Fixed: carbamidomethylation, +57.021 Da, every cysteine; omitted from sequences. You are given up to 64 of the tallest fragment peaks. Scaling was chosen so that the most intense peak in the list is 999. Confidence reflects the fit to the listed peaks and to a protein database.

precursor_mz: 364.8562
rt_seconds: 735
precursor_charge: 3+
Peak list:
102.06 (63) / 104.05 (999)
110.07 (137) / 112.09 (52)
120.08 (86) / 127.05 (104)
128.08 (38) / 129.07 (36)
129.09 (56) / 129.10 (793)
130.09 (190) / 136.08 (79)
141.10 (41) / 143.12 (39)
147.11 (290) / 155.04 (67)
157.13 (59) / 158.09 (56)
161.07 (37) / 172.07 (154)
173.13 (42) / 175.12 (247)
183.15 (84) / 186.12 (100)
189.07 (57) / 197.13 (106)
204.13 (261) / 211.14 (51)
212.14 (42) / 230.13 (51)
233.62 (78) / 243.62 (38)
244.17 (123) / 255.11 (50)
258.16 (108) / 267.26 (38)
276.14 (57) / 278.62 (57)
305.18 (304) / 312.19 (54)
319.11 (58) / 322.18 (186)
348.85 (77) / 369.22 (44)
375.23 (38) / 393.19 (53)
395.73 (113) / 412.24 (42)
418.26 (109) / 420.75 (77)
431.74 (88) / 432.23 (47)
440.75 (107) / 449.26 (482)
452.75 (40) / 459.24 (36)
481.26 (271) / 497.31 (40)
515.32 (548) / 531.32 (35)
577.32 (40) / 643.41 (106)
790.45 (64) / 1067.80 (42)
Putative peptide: MGNM(ox)KPLTGK (99%)
Mass error: +0.0 ppm
Cleavages seen: 9 of 9
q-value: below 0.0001
Source protein: Peroxidase (AXG93_2956s1340, A0A176WCB9)
Organism: Marchantia polymorpha
Order not fixed by the main ion series: none
Annotation: 147.11 y1+ | 204.13 y2+ | 305.18 y3+ | 418.26 y4+ | 515.32 y5+ | 258.16 y5++ | 643.41 y6+ | 790.45 y7+ | 395.73 y7++ | 452.75 y8++ | 481.26 y9++ | 189.07 b2+ | 129.10 y1-H2O+ | 130.09 y1-NH3+ | 186.12 y2-H2O+ | 497.31 y5-H2O+ | 420.75 y8-CH4SO++ | 449.26 y9-CH4SO++ | 161.07 a2+ | 172.07 int. GN | 183.15 int. PL-CO | 211.14 int. PL | 276.14 int. M(ox)K | 312.19 int. PLT | 319.11 int. GNM(ox) | 369.22 int. PLTG | 104.05 immonium M

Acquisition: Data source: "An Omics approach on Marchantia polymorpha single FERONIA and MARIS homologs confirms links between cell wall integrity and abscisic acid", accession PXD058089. The biological material was derived from Marchantia polymorpha. Experimental condition: run type: fraction series; material: thallus with rhizoids; pooled conditions: Tak-1, Tak-2, Mpfer-1, Mpmri-1; extract: strong cation exchange fractionation; fraction: SCX fraction 8. The digestion used trypsin. Which instrument and fragmentation? Q Exactive Plus and HCD.